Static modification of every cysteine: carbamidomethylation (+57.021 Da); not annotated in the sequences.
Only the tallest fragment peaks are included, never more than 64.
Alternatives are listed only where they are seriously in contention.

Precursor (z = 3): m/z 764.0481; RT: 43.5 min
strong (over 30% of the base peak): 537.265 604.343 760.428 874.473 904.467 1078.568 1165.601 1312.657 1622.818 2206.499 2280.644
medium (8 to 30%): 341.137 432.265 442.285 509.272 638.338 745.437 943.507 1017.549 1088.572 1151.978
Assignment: [Gln->pyro-Glu]-QTGAPVMPNVFSGFNGVTASVAR 90%
Monoisotopic mass: 2289.1212 Da
Intensity explained: 53%
Bond coverage: 9 of 22
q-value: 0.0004
What each peak is: {"1312.66": "y13", "1165.60": "y12", "874.47": "y9", "760.43": "y8", "604.34": "y6", "1078.57": "y11", "1622.82": "y16", "537.27": "b6", "509.27": "a6", "432.27": "y4"}

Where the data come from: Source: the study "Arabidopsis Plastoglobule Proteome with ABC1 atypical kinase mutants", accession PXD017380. The sample comes from Arabidopsis thaliana. Sample conditions: strain: Col-0; time: 2.5 weeks growth; medium: soil, 16 hour photoperiod. Protein cleavage by trypsin. Acquisition was done on Q Exactive.